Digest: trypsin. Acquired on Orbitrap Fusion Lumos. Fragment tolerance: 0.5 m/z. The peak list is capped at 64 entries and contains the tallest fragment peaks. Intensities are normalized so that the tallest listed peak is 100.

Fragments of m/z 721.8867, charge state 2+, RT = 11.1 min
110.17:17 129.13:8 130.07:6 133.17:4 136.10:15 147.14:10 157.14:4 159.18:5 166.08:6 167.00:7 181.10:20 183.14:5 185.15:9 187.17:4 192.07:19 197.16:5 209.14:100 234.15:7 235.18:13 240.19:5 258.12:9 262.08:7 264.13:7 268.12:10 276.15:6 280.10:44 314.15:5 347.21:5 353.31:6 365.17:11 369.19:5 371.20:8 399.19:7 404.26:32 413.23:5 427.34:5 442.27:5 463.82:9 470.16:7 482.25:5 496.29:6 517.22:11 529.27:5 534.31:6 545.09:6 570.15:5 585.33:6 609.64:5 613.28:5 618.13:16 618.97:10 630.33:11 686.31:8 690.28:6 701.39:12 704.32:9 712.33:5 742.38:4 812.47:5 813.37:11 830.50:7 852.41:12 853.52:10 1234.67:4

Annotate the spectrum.
110.17	Imm-H
129.13	y1-18
147.14	y1
181.10	a2
192.07	b2-17
209.14	b2
258.12	y2-18
262.08	b3-18
276.15	y2
280.10	b3
347.21	y3
399.19	a4
404.26	y4
463.82	b9^2
496.29	b5-18
517.22	y5
585.33	a6
613.28	b6
618.13	y12^2
630.33	y6
686.31	y13^2
701.39	y7
742.38	b7
812.47	y8-18
813.37	b8
830.50	y8
1234.67	y12

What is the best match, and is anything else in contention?
AHAFSVEALIGAEK
Match probability: 99%
Could also be: n/a

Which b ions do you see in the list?
b2, b3, b6, b7, b8 and b9.

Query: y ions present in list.
y1, y2, y3, y4, y5, y6, y7, y8, y12 and y13.

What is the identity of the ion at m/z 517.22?
m/z 517.22 is identified as y5, representing the last 5 residues (IGAEK), charge 1+.